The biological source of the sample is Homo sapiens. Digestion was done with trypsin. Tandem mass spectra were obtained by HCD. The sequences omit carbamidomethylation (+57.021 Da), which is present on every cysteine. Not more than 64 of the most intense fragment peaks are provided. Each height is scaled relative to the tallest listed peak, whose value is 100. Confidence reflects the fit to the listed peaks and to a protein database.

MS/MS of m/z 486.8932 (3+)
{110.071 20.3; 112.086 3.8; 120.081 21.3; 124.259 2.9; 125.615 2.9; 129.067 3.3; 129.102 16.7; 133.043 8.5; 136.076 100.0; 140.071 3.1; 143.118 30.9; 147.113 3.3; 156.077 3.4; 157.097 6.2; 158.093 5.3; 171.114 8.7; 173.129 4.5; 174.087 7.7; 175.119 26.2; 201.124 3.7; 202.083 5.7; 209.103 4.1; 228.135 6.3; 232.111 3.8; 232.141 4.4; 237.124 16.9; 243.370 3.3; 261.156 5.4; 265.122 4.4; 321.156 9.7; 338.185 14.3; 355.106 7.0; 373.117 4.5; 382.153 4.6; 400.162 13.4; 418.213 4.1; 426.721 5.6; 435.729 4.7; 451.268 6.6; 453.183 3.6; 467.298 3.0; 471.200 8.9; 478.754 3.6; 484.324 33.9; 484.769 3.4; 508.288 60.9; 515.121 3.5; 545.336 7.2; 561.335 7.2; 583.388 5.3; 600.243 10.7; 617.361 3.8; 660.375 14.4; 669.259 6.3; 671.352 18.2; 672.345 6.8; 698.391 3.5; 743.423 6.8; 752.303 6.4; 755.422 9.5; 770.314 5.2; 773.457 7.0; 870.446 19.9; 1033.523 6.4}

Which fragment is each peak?
- 110.071: H immonium
- 112.086: R-NH3 immonium
- 120.081: F immonium
- 136.076: Y immonium
- 143.118: GL-CO internal
- 158.093: y1-NH3+
- 171.114: GL internal
- 175.119: y1+
- 209.103: HA internal
- 321.156: y2-NH3+
- 338.185: y2+
- 382.153: b3-H2O+
- 400.162: b3+
- 451.268: y3+
- 471.200: b4+
- 508.288: y4+
- 600.243: b5+
- 669.259: b6-H2O+
- 671.352: y5+
- 770.314: b7-H2O+

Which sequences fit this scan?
{"FDHAESTYGLYR": "99%"}

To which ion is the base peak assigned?
The annotation at m/z 136.076 is Y immonium, which stands for the immonium ion of tyrosine.

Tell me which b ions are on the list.
b3, b4 and b5.

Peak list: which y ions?
y1, y2, y3, y4 and y5.

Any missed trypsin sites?
It has none.